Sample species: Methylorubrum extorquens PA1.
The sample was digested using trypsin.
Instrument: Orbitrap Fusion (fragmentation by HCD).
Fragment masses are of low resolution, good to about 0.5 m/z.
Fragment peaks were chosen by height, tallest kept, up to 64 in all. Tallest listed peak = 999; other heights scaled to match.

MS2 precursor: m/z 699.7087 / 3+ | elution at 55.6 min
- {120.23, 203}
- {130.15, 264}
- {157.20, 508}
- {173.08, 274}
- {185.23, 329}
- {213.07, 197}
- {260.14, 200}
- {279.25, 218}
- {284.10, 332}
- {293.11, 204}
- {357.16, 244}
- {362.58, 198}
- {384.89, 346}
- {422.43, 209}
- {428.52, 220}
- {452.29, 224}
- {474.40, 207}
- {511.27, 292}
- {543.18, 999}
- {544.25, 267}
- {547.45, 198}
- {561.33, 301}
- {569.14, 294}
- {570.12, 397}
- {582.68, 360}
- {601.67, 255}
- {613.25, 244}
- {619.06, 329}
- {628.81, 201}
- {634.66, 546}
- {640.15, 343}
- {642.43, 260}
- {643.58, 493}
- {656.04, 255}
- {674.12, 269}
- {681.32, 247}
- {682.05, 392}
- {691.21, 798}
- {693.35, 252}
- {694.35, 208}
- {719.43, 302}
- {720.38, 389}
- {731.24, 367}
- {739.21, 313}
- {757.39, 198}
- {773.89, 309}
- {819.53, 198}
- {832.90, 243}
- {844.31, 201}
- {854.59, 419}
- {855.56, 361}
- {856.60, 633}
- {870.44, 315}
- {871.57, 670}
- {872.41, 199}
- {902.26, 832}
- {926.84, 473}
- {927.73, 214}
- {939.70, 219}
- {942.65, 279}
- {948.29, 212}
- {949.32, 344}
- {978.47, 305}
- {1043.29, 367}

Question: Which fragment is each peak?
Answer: 260.14 -> y2 +LK, 543.18 -> y5 +PDA, 642.43 -> y6 +V, 757.39 -> y7 +D, 871.57 -> y8 +N, 942.65 -> y9 +A, 185.23 -> b2 +AL, 428.52 -> b8++, 130.15 -> y1-NH3, 948.29 -> y18-H2O++, 157.20 -> a2, 120.23 -> Imm-F, 544.25 -> y5 iso1, 872.41 -> y8 iso1

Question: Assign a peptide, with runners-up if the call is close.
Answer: ALGNRPFVAQTANDVPDALK - near certain

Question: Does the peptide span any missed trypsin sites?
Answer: There are none.

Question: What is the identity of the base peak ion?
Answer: You are looking at y5 at m/z 543.18, which corresponds to the last 5 residues (PDALK), charge 1+.

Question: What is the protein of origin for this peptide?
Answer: Putative periplasmic glucan biosynthesis protein (Tat pathway signal) (TK0001_1868, A0A2N9AMU5), residues 74 to 93 (other genes whose proteins hold it: 2).